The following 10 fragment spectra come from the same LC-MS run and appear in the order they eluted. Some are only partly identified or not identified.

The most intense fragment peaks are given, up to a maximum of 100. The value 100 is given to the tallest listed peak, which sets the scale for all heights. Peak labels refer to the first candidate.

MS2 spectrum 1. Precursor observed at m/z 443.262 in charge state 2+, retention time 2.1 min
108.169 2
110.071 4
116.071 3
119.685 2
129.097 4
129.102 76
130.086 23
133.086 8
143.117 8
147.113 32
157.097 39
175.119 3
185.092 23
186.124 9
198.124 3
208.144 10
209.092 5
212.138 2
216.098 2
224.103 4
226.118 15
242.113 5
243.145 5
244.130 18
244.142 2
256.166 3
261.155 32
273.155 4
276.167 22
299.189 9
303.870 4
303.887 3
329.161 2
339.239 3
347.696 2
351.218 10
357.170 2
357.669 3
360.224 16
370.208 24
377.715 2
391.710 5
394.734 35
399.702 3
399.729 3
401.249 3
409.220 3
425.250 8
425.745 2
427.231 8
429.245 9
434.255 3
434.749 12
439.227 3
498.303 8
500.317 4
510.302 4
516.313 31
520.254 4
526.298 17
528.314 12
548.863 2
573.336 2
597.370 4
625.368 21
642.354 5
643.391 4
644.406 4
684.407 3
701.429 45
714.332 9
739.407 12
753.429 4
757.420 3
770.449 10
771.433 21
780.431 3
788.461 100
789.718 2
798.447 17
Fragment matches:
147.11	y1+ +K
261.16	y2+ +N
360.22	y3+ +V
516.31	y5+ +GV
644.41	y6+ +K
701.43	y7+ +G
351.22	y7++
788.46	y8+ +S
394.73	y8++
185.09	b2+ +PS
242.11	b3+ +G
370.21	b4+ +K
427.23	b5+ +G
526.30	b6+ +V
625.37	b7+ +V
739.41	b8+ +N
129.10	y1-H2O+
130.09	y1-NH3+
243.15	y2-H2O+
244.13	y2-NH3+
684.41	y7-NH3+
770.45	y8-H2O+
771.43	y8-NH3+
224.10	b3-H2O+
409.22	b5-H2O+
157.10	a2+
498.30	a6+
597.37	a7+
434.26	prec-H2O++
434.75	prec-NH3++
186.12	int. GK
256.17	int. GVV
273.16	int. SGK
Interpretation: PSGKGVVNK, near certain

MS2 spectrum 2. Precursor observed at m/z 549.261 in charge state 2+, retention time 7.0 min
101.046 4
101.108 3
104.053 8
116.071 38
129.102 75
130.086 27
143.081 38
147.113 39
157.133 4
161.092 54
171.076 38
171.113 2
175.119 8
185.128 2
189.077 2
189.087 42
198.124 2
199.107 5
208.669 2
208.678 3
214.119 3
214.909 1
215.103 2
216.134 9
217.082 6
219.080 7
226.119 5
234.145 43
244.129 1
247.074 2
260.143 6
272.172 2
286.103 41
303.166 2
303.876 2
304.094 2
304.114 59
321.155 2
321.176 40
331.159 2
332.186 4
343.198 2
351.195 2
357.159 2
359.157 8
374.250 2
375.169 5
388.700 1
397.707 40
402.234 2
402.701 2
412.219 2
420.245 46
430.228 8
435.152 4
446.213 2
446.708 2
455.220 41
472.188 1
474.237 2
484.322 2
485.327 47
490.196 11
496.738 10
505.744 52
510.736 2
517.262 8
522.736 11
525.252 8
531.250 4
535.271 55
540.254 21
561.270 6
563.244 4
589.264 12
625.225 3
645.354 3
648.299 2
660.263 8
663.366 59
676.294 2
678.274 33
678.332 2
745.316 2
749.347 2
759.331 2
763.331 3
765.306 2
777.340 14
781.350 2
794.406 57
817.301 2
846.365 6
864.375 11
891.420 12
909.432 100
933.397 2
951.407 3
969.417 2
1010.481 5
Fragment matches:
147.11	y1+ +K
234.15	y2+ +S
321.18	y3+ +S
420.25	y4+ +V
535.27	y5+ +D
663.37	y6+ +K
332.19	y6++
794.41	y7+ +M
397.71	y7++
909.43	y8+ +N[Deamidated]
455.22	y8++
1010.48	y9+ +T
505.74	y9++
189.09	b2+ +ST
304.11	b3+ +N[Deamidated]
435.15	b4+ +M
563.24	b5+ +K
678.27	b6+ +D
777.34	b7+ +V
864.38	b8+ +S
951.41	b9+ +S
129.10	y1-H2O+
130.09	y1-NH3+
216.13	y2-H2O+
303.17	y3-H2O+
402.23	y4-H2O+
517.26	y5-H2O+
645.35	y6-H2O+
388.70	y7-H2O++
891.42	y8-H2O+
446.21	y8-H2O++
446.71	y8-NH3++
496.74	y9-H2O++
171.08	b2-H2O+
286.10	b3-H2O+
660.26	b6-H2O+
759.33	b7-H2O+
846.37	b8-H2O+
933.40	b9-H2O+
161.09	a2+
749.35	a7+
540.25	prec-H2O++
215.10	int. DV
217.08	int. TN[Deamidated]
219.08	int. N[Deamidated]M-CO
244.13	int. KD
247.07	int. N[Deamidated]M
260.14	int. MK
343.20	int. KDV
375.17	int. N[Deamidated]MK
430.23	int. KDVS
474.24	int. MKDV
490.20	int. N[Deamidated]MKD
101.11	imm K
104.05	imm M
Interpretation: STN[Deamidated]MKDVSSK, near certain

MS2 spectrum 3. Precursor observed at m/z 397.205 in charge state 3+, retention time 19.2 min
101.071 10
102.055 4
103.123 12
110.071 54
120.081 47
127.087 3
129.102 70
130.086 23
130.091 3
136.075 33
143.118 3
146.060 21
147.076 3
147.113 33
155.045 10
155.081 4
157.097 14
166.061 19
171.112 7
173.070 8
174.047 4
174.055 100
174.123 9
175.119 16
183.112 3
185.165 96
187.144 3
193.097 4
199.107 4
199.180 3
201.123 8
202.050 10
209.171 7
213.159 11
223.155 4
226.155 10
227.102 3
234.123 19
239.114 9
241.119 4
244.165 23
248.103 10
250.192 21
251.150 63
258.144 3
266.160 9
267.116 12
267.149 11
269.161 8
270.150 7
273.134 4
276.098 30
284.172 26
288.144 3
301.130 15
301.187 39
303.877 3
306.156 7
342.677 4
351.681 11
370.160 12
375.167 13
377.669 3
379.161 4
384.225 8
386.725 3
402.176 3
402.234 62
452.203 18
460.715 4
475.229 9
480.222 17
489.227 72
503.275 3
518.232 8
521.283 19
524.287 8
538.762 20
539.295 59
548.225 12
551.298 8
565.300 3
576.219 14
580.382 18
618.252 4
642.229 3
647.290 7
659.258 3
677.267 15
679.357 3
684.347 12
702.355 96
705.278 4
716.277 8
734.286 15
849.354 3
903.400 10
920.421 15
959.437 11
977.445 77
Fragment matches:
147.11	y1+ +K
244.17	y2+ +P
301.19	y3+ +G
402.23	y4+ +T
539.30	y5+ +H
270.15	y5++
702.36	y6+ +Y
351.68	y6++
920.42	y7+ +W[Dioxidation]
460.72	y7++
977.45	y8+ +G
489.23	y8++
538.76	y9++ +V
213.16	b2+ +IV
129.10	y1-H2O+
130.09	y1-NH3+
226.16	y2-H2O+
384.23	y4-H2O+
521.28	y5-H2O+
684.35	y6-H2O+
342.68	y6-H2O++
903.40	y7-NH3+
452.20	y7-NH3++
959.44	y8-H2O+
480.22	y8-H2O++
185.17	a2+
127.09	int. GP-CO
155.08	int. GP
157.10	int. VG
239.11	int. HT
248.10	int. GW[Dioxidation]-CO
273.13	int. YH-CO
276.10	int. GW[Dioxidation]
301.13	int. YH
375.17	int. VGW[Dioxidation]
402.18	int. YHT
576.22	int. GW[Dioxidation]YH
110.07	imm H
136.08	imm Y
Interpretation: IVGW[Dioxidation]YHTGPK, very likely

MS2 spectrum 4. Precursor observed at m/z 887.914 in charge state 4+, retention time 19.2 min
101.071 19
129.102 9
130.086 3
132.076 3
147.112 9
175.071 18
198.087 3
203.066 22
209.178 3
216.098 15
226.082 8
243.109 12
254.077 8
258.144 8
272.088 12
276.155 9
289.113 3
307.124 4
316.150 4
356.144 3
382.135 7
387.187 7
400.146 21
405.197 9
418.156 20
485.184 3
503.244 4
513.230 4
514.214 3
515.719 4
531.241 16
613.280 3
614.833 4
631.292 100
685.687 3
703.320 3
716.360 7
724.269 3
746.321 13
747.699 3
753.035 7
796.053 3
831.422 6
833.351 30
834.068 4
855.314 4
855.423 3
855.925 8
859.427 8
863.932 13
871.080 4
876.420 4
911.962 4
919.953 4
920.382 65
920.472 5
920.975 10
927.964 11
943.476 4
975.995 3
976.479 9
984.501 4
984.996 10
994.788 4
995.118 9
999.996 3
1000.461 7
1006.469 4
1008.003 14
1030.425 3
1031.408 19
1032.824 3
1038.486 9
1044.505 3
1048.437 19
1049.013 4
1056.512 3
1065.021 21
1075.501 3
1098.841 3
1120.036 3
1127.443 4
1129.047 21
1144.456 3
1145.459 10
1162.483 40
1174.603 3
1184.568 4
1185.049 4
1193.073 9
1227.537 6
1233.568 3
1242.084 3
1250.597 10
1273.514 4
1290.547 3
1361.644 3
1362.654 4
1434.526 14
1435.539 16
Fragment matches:
147.11	y1+ +K
276.16	y2+ +E
405.20	y3+ +E
631.29	y5+ +PE
316.15	y5++
746.32	y6+ +D
833.35	y7+ +S
920.38	y8+ +S
1048.44	y9+ +Q
1162.48	y10+ +N
1290.55	y11+ +Q
203.07	b2+ +DS
418.16	b4+ +SQ
531.24	b5+ +L
1233.57	b12+
1361.64	b13+ +K
943.48	b18++
1008.00	b19++ +E
1065.02	b20++ +N
1129.05	b21++ +Q
753.04	b21+++
1193.07	b22++ +Q
876.42	b24+++ +NQ
129.10	y1-H2O+
130.09	y1-NH3+
258.14	y2-H2O+
387.19	y3-H2O+
613.28	y5-H2O+
1030.43	y9-H2O+
1031.41	y9-NH3+
515.72	y9-H2O++
1145.46	y10-NH3+
1273.51	y11-NH3+
272.09	b3-H2O+
400.15	b4-H2O+
513.23	b5-H2O+
514.21	b5-NH3+
1056.51	b20-NH3++
1120.04	b21-H2O++
1184.57	b22-NH3++
175.07	a2+
503.24	a5+
198.09	int. SQ-H2O
216.10	int. SQ
243.11	int. NQ
356.14	int. PEE
485.18	int. PEEE
101.07	imm Q
1362.65	b13+ isotope
Interpretation: DSSQLGTDATKEKPKEVAENQQNQSSDPEEEK isolated at M+2, near certain

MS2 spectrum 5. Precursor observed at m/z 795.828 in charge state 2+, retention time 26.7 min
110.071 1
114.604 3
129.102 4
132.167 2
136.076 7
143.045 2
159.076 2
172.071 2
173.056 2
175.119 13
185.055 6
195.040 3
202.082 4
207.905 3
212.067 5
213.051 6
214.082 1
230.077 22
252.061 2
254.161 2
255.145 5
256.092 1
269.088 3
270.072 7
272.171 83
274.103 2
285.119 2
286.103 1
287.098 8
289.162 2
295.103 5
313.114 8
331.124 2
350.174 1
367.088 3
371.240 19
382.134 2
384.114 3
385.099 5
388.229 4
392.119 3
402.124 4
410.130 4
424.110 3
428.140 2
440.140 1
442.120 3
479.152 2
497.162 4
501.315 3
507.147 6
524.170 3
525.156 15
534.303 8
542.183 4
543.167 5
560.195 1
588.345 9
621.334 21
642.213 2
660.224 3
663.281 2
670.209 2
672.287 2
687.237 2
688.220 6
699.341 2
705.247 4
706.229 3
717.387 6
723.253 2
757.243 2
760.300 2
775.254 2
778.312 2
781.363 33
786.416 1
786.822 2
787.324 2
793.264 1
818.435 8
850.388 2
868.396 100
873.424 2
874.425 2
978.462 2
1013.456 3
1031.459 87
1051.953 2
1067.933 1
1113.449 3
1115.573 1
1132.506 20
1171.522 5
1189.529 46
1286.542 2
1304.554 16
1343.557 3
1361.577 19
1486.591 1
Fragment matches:
175.12	y1+ +R
272.17	y2+ +P
371.24	y3+ +V
534.30	y4+ +Y
621.33	y5+ +S
781.36	y6+ +C[Carbamidomethyl]
868.40	y7+ +S
1031.46	y8+ +Y
1132.51	y9+ +T
1189.53	y10+ +G
1304.55	y11+ +N[Deamidated]
1361.58	y12+ +G
230.08	b2+ +DN
287.10	b3+ +G
402.12	b4+ +N[Deamidated]
560.20	b6+ +GT
723.25	b7+ +Y
254.16	y2-H2O+
255.15	y2-NH3+
850.39	y7-H2O+
1013.46	y8-H2O+
1171.52	y10-H2O+
1286.54	y11-H2O+
1343.56	y12-H2O+
672.29	y12-H2O++
212.07	b2-H2O+
213.05	b2-NH3+
269.09	b3-H2O+
270.07	b3-NH3+
384.11	b4-H2O+
385.10	b4-NH3+
442.12	b5-NH3+
542.18	b6-H2O+
543.17	b6-NH3+
705.25	b7-H2O+
706.23	b7-NH3+
793.26	b8-NH3+
202.08	a2+
786.82	prec-H2O++
159.08	int. GT
172.07	int. NG
173.06	int. GN[Deamidated]
256.09	int. N[Deamidated]GT-H2O
274.10	int. N[Deamidated]GT
331.12	int. GN[Deamidated]GT
136.08	imm Y
787.32	prec-H2O++ isotope
Interpretation: DNGN[Deamidated]GTYSC[Carbamidomethyl]SYVPR, near certain

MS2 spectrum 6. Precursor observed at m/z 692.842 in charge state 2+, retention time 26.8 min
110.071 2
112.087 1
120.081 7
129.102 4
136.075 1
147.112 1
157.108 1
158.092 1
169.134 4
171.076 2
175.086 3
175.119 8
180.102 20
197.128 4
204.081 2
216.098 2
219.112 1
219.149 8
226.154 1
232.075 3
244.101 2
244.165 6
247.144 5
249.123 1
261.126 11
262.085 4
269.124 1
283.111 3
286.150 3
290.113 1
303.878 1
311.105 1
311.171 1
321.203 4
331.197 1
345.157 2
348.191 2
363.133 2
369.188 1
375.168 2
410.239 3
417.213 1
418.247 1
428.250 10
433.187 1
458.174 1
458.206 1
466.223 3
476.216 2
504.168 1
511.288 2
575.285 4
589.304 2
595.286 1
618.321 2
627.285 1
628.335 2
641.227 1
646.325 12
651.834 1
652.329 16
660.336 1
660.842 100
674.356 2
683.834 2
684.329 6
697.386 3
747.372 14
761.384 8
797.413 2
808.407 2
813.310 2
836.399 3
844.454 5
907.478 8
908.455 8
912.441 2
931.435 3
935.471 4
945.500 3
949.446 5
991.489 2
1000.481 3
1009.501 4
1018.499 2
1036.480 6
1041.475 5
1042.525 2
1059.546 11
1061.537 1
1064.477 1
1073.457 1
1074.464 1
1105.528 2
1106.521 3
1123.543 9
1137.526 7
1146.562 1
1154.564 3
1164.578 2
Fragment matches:
175.12	y1+ +R
836.40	b6+
935.47	b7+ +V
157.11	y1-H2O+
158.09	y1-NH3+
286.15	y2-NH3+
433.19	y3-NH3+
1064.48	y8-NH3+
1164.58	y9-CH4SO+
1146.56	b9-CH4SO+
808.41	a6+
907.48	a7+
660.84	prec-CH4SO++
683.83	prec-H2O++
684.33	prec-NH3++
112.09	imm R-NH3
120.08	imm F
Interpretation: RFW[Dioxidation]NSIVM[Oxidation]QR, long shot

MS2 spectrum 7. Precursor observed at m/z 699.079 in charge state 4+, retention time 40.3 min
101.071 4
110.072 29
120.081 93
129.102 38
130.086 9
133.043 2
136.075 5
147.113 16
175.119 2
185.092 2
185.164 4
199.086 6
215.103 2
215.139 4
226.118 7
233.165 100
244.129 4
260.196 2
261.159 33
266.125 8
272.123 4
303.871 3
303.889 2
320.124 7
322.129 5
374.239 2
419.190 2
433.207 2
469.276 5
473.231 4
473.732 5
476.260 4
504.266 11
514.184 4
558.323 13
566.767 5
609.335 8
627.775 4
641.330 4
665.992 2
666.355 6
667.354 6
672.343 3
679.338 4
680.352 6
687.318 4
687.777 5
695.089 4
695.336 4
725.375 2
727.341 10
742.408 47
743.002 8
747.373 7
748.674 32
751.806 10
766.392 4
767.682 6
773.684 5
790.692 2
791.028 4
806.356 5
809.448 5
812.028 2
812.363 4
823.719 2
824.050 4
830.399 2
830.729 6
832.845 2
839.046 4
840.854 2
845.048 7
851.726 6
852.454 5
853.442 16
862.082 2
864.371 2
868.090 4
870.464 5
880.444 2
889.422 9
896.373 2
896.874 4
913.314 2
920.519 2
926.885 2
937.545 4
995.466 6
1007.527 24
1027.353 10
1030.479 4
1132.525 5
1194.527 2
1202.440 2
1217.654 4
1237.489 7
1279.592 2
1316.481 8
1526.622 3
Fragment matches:
147.11	y1+ +K
374.24	y3+ +LN
558.32	y5+ +PS
742.41	y7+ +PS
870.46	y8+ +Q
1007.53	y9+ +H
504.27	y9++
1217.65	y11+ +PL
609.34	y11++
666.36	y12++ +N
766.39	y14++ +AE
1030.48	y18++
687.32	y18+++
773.68	y20+++ +GW[Oxidation]
812.03	y21+++ +D
261.16	b2+ +FI
845.05	b22+++
129.10	y1-H2O+
130.09	y1-NH3+
244.13	y2-NH3+
725.38	y7-NH3+
852.45	y8-H2O+
853.44	y8-NH3+
233.17	a2+
185.09	int. PS
215.10	int. VD
226.12	int. QP
266.13	int. HQ
272.12	int. VDG
476.26	int. PLHQ
101.07	imm Q
110.07	imm H
120.08	imm F
812.36	y21+++ isotope
Interpretation: FIVDGW[Oxidation]HEM[Oxidation]DAENPLHQPSPSLNK, toss-up / FIVDGW[Oxidation]H[Oxidation]EMDAENPLHQPSPSLNK, long shot
The doubt is over which residue is modified.

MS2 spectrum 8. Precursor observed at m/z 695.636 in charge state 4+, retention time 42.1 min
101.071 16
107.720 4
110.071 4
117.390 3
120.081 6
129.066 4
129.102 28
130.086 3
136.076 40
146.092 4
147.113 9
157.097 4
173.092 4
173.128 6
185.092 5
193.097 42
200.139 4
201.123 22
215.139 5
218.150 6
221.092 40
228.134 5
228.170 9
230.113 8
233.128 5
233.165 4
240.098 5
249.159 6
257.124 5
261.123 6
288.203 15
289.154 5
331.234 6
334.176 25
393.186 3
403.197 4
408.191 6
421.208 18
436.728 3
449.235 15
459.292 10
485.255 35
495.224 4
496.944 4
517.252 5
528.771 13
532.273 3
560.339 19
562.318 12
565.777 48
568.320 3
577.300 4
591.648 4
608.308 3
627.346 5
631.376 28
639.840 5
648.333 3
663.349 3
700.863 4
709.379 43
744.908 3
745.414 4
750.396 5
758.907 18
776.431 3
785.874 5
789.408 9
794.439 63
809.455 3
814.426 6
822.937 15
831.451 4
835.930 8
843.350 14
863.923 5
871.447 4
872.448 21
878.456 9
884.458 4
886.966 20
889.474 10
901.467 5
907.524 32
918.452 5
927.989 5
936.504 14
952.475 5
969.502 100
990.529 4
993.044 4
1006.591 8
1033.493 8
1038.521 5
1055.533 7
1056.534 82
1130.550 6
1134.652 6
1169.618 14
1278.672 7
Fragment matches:
147.11	y1+ +K
218.15	y2+ +A
331.23	y3+ +L
459.29	y5+ +GA
560.34	y6+ +T
631.38	y7+ +A
794.44	y8+ +Y
907.52	y9+ +I
1006.59	y10+ +V
1134.65	y11+ +Q
228.17	b2+ +VK
627.35	b6+
889.47	b8+ +YV
990.53	b9+ +T
709.38	b13++
758.91	b14++ +V
822.94	b15++ +Q
886.97	b16++ +Q
591.65	b16+++
936.50	b17++ +V
993.04	b18++ +I
129.10	y1-H2O+
130.09	y1-NH3+
200.14	y2-H2O+
201.12	y2-NH3+
776.43	y8-H2O+
872.45	b8-NH3+
436.73	b8-NH3++
700.86	b13-NH3++
750.40	b14-NH3++
814.43	b15-NH3++
878.46	b16-NH3++
927.99	b17-NH3++
230.11	int. ATG
101.07	imm Q
136.08	imm Y
Interpretation: VKVGNEYVTKGQNVQQVIYATGALAK isolated at M+1, near certain

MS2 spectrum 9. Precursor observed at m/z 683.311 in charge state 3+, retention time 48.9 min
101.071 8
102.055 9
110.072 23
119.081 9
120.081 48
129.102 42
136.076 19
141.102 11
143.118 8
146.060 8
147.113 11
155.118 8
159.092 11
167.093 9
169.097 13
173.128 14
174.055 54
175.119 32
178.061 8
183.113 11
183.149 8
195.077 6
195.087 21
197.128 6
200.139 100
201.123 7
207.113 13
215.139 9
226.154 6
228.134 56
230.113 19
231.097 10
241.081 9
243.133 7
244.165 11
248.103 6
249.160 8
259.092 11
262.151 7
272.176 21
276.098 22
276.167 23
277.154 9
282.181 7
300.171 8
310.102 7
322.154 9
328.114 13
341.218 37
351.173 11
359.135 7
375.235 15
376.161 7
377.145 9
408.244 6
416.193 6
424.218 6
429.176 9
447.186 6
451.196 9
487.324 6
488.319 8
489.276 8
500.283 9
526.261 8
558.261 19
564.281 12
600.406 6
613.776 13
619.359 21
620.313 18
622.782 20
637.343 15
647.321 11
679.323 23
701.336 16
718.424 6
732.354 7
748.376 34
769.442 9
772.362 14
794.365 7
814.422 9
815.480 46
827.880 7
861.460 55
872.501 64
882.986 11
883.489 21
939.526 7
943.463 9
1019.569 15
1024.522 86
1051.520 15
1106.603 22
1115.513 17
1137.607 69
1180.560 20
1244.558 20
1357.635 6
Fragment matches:
175.12	y1+ +R
322.15	y2+ +M[Oxidation]
451.20	y3+ +E
564.28	y4+ +L
701.34	y5+ +H
351.17	y5++
814.42	y6+ +L
943.46	y7+ +E
1115.51	y9+ +GD
558.26	y9++
1244.56	y10+ +E
622.78	y10++
1357.64	y11+ +I
679.32	y11++
772.36	y12++ +W
276.10	b2+ +GW[Dioxidation]
377.15	b3+ +T
500.28	y4-CH4SO+
637.34	y5-CH4SO+
1051.52	y9-CH4SO+
526.26	y9-CH4SO++
1180.56	y10-CH4SO+
613.78	y10-H2O++
647.32	y11-CH4SO++
827.88	y13-NH3++
359.14	b3-H2O+
248.10	a2+
101.07	imm Q
102.06	imm E
110.07	imm H
159.09	imm W
Interpretation: GW[Dioxidation]TQWIEGDELHLEM[Oxidation]R, very likely

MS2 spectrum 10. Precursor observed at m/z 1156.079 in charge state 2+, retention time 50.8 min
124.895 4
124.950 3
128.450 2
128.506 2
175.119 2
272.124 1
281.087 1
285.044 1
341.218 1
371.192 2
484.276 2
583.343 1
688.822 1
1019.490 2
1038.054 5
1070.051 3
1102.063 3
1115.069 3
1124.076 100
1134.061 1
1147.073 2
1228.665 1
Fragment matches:
175.12	y1+ +R
1070.05	y19++
272.12	b3+ +GDV
371.19	b4+ +V
484.28	b5+ +I
583.34	b6+ +V
1228.67	b11+
1019.49	y10-CH4SO+
1038.05	y19-CH4SO++
1124.08	prec-CH4SO++
1147.07	prec-H2O++
Interpretation: GDVVIVLTGW[Dioxidation]RPGSGFTNTM[Oxidation]R, long shot / GDVVIVLTGW[Dioxidation]RP[Oxidation]GSGFTNTMR, long shot
The doubt is over which residue is modified.

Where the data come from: Sample organism: Homo sapiens. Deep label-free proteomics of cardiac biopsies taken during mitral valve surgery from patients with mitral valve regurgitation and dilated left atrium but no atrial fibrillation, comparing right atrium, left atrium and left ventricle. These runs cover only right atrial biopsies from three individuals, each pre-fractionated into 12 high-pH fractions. The sample: material: right atrium biopsy; clinical group: mitral valve regurgitation; fraction: 6. The protease used was trypsin. These are HCD spectra acquired on Q Exactive.